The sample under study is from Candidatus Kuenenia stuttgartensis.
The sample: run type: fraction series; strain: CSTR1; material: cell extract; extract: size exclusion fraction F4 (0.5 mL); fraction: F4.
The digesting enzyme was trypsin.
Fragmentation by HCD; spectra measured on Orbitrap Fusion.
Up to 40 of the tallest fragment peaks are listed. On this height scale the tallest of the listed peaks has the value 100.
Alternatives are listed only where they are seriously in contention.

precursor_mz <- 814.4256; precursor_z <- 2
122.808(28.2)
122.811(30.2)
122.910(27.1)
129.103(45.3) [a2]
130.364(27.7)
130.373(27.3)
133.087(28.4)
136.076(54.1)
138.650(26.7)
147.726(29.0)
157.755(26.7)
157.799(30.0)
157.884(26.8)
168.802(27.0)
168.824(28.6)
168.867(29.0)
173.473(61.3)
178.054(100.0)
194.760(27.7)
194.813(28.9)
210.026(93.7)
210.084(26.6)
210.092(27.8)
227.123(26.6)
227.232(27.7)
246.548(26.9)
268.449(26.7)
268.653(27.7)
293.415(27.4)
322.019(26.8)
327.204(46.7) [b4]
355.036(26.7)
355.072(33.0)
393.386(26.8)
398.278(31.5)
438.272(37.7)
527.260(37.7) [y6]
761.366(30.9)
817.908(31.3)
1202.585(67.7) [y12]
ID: GVLGVGTELFQHGTGVG
Certainty: 60%